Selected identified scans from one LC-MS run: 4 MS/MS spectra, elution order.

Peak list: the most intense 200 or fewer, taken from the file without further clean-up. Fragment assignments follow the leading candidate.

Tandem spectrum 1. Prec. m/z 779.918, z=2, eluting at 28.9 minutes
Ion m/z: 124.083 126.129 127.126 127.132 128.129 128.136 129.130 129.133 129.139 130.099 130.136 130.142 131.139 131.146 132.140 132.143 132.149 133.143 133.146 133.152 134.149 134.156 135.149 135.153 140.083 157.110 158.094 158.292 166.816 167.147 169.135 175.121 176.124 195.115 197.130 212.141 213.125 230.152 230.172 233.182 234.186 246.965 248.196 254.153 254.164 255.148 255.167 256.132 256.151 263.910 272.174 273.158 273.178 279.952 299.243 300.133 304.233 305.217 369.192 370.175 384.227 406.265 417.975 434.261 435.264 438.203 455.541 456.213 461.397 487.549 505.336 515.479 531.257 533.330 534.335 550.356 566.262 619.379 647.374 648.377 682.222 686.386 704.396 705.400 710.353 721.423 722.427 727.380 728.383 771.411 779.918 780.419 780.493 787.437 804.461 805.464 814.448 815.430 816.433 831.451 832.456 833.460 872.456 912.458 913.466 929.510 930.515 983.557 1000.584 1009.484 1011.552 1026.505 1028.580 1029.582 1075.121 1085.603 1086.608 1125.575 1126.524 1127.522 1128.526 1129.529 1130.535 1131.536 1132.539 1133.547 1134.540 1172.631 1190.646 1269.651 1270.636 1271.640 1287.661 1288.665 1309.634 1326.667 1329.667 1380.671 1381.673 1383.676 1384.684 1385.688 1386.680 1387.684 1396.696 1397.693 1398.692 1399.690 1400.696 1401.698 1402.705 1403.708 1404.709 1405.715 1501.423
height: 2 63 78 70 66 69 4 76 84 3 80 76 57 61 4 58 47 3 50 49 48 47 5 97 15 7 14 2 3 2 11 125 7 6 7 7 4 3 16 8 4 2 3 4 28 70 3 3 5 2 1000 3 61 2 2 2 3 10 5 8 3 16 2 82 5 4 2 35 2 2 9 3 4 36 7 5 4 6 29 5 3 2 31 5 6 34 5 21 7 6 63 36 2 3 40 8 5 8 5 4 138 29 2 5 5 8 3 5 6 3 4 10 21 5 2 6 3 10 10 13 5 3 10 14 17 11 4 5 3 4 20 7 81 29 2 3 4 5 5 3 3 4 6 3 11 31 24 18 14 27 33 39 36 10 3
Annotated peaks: 126.129 reporter | 127.126 reporter | 127.132 reporter | 128.129 reporter | 128.136 reporter | 129.130 reporter | 129.133 reporter | 129.139 reporter | 130.136 reporter | 130.142 reporter | 131.139 reporter | 131.146 reporter | 132.140 reporter | 132.143 reporter | 132.149 reporter | 133.143 reporter | 133.146 reporter | 133.152 reporter | 134.149 reporter | 134.156 reporter | 135.149 reporter | 135.153 reporter | 157.110 y1-H2O | 158.094 y1-NH3 | 169.135 internal PV-CO | 175.121 y1 | 176.124 y1 M+1 | 197.130 internal PV | 254.153 internal PVG | 254.164 y2-H2O | 255.148 y2-NH3 | 255.167 y2-H2O M+1 | 256.151 y2-NH3 M+1 | 272.174 y2 | 273.178 y2 M+1 | 300.133 internal NGQ | 305.217 whole tag | 369.192 y3-H2O | 370.175 y3-NH3 | 406.265 a1 | 434.261 b1 | 435.264 b1 M+1 | 456.213 internal PVGSD | 505.336 a2 | 531.257 y5 | 533.330 b2 | 534.335 b2 M+1 | 619.379 a3 | 647.374 b3 | 648.377 b3 M+1 | 686.386 b4-H2O | 704.396 b4 | 705.400 b4 M+1 | 710.353 y7-NH3 | 727.380 y7 | 728.383 y7 M+1 | 771.411 precursor-NH3(2+) | 779.918 precursor(2+) | 780.419 precursor(2+) M+1 | 804.461 a5 | 805.464 a5 M+1 | 814.448 b5-H2O | 815.430 b5-NH3 | 816.433 b5-NH3 M+1 | 832.456 b5 | 833.460 b5 M+1 | 912.458 y9 | 913.466 y9 M+1 | 929.510 b6 | 930.515 b6 M+1 | 1000.584 a7 | 1009.484 y10-NH3 | 1011.552 b7-NH3 | 1026.505 y10 | 1028.580 b7 | 1029.582 b7 M+1 | 1085.603 b8 | 1086.608 b8 M+1 | 1125.575 y11 | 1172.631 b9 | 1269.651 b10-H2O | 1270.636 b10-NH3 | 1271.640 b10-NH3 M+1 | 1287.661 b10 | 1288.665 b10 M+1
Assignment: [TMTpro]-EVNGQPVGSDPR
P(correct): 99%

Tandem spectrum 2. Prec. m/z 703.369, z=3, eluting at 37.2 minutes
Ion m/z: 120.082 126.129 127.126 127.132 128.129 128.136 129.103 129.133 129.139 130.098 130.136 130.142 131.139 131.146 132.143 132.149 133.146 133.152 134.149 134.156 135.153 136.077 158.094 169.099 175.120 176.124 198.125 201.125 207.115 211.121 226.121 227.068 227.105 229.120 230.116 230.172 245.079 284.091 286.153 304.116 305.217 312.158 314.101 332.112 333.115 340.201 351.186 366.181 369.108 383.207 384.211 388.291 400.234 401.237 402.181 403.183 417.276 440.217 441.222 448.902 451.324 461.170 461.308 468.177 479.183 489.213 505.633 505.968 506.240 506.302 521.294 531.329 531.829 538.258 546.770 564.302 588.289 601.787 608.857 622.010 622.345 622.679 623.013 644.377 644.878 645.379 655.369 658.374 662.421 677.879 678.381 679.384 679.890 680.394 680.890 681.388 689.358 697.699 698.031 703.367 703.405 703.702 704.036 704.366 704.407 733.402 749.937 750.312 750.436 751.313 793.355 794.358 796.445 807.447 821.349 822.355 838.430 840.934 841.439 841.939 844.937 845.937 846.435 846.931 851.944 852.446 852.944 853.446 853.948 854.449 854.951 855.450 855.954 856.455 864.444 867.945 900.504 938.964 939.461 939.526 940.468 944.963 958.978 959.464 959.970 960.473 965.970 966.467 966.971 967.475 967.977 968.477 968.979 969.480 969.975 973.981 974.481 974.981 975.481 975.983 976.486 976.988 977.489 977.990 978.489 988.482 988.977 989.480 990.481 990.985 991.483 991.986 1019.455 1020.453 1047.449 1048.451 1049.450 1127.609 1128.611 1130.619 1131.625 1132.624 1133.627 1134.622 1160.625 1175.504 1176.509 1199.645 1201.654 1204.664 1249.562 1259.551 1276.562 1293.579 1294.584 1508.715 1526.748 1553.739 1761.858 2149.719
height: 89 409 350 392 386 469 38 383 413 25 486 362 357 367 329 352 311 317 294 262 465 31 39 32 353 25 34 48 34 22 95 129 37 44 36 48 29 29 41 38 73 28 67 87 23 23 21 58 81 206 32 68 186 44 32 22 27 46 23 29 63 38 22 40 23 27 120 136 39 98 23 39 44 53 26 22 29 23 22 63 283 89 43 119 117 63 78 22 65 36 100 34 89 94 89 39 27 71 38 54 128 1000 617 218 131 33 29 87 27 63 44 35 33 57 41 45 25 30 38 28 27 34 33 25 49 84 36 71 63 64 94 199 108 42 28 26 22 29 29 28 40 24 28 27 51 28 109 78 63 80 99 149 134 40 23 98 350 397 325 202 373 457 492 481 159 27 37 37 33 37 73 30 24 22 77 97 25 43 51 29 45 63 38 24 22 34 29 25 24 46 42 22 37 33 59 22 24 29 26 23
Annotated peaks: 120.082 imm F | 126.129 reporter | 127.126 reporter | 127.132 reporter | 128.129 reporter | 128.136 reporter | 129.133 reporter | 129.139 reporter | 130.136 reporter | 130.142 reporter | 131.139 reporter | 131.146 reporter | 132.143 reporter | 132.149 reporter | 133.146 reporter | 133.152 reporter | 134.149 reporter | 134.156 reporter | 135.153 reporter | 158.094 y1-NH3 | 175.120 y1 | 176.124 y1 M+1 | 227.068 b2-H2O | 245.079 b2 | 286.153 y2-NH3 | 304.116 a3 | 305.217 whole tag | 314.101 b3-H2O | 332.112 b3 | 333.115 b3 M+1 | 383.207 y3-NH3 | 384.211 y3-NH3 M+1 | 400.234 y3 | 401.237 y3 M+1 | 461.170 b4-H2O | 479.183 b4 | 506.240 internal SFDR | 531.329 y6(2+) | 531.829 y6(2+) M+1 | 622.010 y13(3+) | 644.377 y8(2+) | 644.878 y8(2+) M+1 | 645.379 y8(2+) M+2 | 662.421 internal QTK[TMTpro] | 679.890 y9(2+) | 680.394 y9(2+) M+1 | 680.890 y9(2+) M+2 | 681.388 y9(2+) M+3 | 697.699 precursor-NH3(3+) | 698.031 precursor-NH3(3+) M+1 | 703.367 precursor(3+) | 750.312 b6 | 751.313 b6 M+1 | 793.355 a7 | 794.358 a7 M+1 | 821.349 b7 | 958.978 b14-NH3(2+) | 1019.455 a9 | 1020.453 a9 M+1 | 1047.449 b9 | 1048.451 b9 M+1 | 1049.450 b9 M+2 | 1175.504 b10 | 1176.509 b10 M+1 | 1276.562 b11
Assignment: [Acetyl]-SDSFDRAPEQTK[TMTpro]PQR
P(correct): 99%

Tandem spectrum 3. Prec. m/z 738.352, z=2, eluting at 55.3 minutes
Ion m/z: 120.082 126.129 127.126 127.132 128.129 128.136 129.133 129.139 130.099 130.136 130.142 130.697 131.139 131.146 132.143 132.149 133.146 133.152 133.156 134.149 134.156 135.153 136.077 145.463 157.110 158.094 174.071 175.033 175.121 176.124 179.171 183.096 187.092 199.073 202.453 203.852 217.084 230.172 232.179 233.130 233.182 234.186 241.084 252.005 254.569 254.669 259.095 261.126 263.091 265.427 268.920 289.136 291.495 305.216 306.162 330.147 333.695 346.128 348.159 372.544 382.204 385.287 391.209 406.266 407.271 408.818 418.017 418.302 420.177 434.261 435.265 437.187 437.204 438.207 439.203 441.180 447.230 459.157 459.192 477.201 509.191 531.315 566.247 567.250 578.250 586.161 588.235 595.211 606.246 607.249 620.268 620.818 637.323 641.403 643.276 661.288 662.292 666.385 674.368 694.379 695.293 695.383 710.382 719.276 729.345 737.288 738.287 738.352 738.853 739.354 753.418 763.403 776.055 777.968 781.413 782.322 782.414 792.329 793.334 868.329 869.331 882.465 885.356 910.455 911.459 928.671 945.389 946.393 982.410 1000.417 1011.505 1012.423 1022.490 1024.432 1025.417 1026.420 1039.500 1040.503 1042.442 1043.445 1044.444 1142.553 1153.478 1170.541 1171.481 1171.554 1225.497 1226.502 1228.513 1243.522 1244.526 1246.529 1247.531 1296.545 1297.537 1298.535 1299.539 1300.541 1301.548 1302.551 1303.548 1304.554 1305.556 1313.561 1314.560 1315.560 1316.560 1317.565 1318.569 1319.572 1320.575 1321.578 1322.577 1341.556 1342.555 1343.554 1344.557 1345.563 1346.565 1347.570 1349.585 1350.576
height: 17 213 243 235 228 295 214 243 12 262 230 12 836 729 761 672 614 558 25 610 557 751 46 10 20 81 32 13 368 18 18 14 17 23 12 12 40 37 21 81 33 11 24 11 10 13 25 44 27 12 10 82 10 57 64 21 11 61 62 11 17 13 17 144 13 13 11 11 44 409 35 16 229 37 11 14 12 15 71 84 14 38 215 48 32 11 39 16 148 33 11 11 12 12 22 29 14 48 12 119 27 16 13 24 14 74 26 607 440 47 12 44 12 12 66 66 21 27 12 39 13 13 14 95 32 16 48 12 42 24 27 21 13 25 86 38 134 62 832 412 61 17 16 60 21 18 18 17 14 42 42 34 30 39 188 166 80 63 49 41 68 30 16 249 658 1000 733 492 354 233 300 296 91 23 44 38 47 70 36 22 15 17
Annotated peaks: 126.129 reporter | 127.126 reporter | 127.132 reporter | 128.129 reporter | 128.136 reporter | 129.133 reporter | 129.139 reporter | 130.136 reporter | 130.142 reporter | 131.139 reporter | 131.146 reporter | 132.143 reporter | 132.149 reporter | 133.146 reporter | 133.152 reporter | 133.156 reporter | 134.149 reporter | 134.156 reporter | 135.153 reporter | 136.077 imm Y | 157.110 y1-H2O | 158.094 y1-NH3 | 175.121 y1 | 176.124 y1 M+1 | 199.073 internal SE-H2O | 217.084 internal SE | 233.130 internal PY-CO | 241.084 internal EE-H2O | 259.095 internal EE | 261.126 internal PY | 263.091 internal MM | 289.136 y2-NH3 | 305.216 whole tag | 306.162 y2 | 330.147 internal PYS-H2O | 346.128 internal SEE | 348.159 internal PYS | 406.266 a1 | 407.271 a1 M+1 | 420.177 y3-NH3 | 434.261 b1 | 435.265 b1 M+1 | 437.204 y3 | 438.207 y3 M+1 | 477.201 internal PYSE | 509.191 internal YSEE | 531.315 b2 | 566.247 y4 | 567.250 y4 M+1 | 606.246 internal PYSEE | 607.249 internal PYSEE M+1 | 666.385 a3 | 694.379 b3 | 695.293 y5 | 695.383 b3 M+1 | 729.345 precursor-H2O(2+) | 737.288 internal PYSEEM | 738.287 internal PYSEEM M+1 | 738.352 precursor(2+) | 738.853 precursor(2+) M+1 | 739.354 precursor(2+) M+2 | 753.418 a4 | 763.403 b4-H2O | 781.413 b4 | 782.322 y6 | 782.414 b4 M+1 | 882.465 a5 | 910.455 b5 | 911.459 b5 M+1 | 945.389 y7 | 946.393 y7 M+1 | 1011.505 a6 | 1024.432 y8-H2O | 1025.417 y8-NH3 | 1026.420 y8-NH3 M+1 | 1039.500 b6 | 1040.503 b6 M+1 | 1042.442 y8 | 1043.445 y8 M+1 | 1044.444 y8 M+2 | 1142.553 a7 | 1170.541 b7 | 1171.554 b7 M+1
Assignment: [TMTpro]-EPYSEEMMR
P(correct): 99%

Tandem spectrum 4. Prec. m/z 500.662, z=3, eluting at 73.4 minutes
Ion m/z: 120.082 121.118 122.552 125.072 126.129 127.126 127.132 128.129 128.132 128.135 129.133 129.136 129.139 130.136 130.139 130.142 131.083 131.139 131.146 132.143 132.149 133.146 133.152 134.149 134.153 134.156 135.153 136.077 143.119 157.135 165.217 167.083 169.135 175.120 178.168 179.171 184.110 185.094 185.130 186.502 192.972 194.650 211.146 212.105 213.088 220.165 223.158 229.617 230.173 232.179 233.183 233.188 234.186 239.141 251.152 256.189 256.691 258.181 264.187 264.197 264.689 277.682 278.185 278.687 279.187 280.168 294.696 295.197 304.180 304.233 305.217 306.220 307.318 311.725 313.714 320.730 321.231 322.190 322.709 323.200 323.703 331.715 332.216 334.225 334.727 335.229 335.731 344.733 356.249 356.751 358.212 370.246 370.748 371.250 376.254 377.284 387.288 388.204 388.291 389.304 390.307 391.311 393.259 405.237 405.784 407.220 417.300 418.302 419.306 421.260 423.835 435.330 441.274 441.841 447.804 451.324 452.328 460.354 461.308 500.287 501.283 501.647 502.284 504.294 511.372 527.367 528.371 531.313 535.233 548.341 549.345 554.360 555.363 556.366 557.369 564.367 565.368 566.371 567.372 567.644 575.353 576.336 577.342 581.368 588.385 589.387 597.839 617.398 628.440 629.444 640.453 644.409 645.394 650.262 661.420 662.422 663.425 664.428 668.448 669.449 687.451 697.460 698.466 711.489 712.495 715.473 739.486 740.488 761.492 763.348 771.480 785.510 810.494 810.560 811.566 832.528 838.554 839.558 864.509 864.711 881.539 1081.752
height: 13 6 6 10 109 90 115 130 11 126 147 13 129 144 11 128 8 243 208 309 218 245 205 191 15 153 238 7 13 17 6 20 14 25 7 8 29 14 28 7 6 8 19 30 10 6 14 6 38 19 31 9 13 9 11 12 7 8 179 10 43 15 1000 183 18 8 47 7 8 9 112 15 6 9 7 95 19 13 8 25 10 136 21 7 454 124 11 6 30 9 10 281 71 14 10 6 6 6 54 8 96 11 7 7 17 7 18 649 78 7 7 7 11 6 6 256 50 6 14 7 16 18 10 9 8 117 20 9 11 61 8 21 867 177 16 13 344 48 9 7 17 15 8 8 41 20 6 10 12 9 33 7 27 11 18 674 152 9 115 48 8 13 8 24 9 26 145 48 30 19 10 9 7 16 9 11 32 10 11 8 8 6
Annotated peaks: 126.129 reporter | 127.126 reporter | 127.132 reporter | 128.129 reporter | 128.132 reporter | 128.135 reporter | 129.133 reporter | 129.136 reporter | 129.139 reporter | 130.136 reporter | 130.139 reporter | 130.142 reporter | 131.139 reporter | 131.146 reporter | 132.143 reporter | 132.149 reporter | 133.146 reporter | 133.152 reporter | 134.149 reporter | 134.153 reporter | 134.156 reporter | 135.153 reporter | 157.135 internal LA-CO | 184.110 internal PN-CO | 185.130 internal LA | 212.105 internal PN | 223.158 internal HL-CO | 251.152 internal HL | 278.185 b2(2+) | 278.687 b2(2+) M+1 | 279.187 b2(2+) M+2 | 305.217 whole tag | 306.220 whole tag M+1 | 322.190 internal HLA | 323.200 y3-NH3(2+) | 323.703 y3-NH3(2+) M+1 | 331.715 y3(2+) | 332.216 y3(2+) M+1 | 334.727 b3(2+) | 335.229 b3(2+) M+1 | 335.731 b3(2+) M+2 | 370.246 b4(2+) | 370.748 b4(2+) M+1 | 371.250 b4(2+) M+2 | 390.307 a1 | 391.311 a1 M+1 | 418.302 b1 | 419.306 b1 M+1 | 421.260 internal HLAV | 451.324 y1 | 452.328 y1 M+1 | 527.367 a2 | 528.371 a2 M+1 | 548.341 y2-NH3 | 549.345 y2-NH3 M+1 | 555.363 b2 | 556.366 b2 M+1 | 557.369 b2 M+2 | 565.368 y2 | 566.371 y2 M+1 | 567.372 y2 M+2 | 640.453 a3 | 644.409 y3-H2O | 645.394 y3-NH3 | 662.422 y3 | 663.425 y3 M+1 | 664.428 y3 M+2 | 668.448 b3 | 669.449 b3 M+1 | 711.489 a4 | 712.495 a4 M+1 | 739.486 b4 | 740.488 b4 M+1 | 761.492 y4 | 810.560 a5 | 811.566 a5 M+1 | 832.528 y5 | 838.554 b5 | 839.558 b5 M+1
Assignment: [TMTpro]-LHLAVPNK[TMTpro]
P(correct): 99%

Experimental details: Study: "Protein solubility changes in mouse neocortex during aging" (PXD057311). This sample is of Mus musculus origin. The study examines how protein solubility changes in mouse neocortex during aging, profiling the insoluble proteome (insolubilome) as a readout of proteostasis. Neocortex tissue fractions from mice of different ages were labelled with 18-plex TMT, pooled and fractionated, so every run contains all conditions. Recorded for this sample: run type: fraction series; material: neocortex; fraction: basic pH fraction 30. The peptides result from digestion with trypsin. Instrument used: Orbitrap Exploris 480. Fragmentation used: HCD.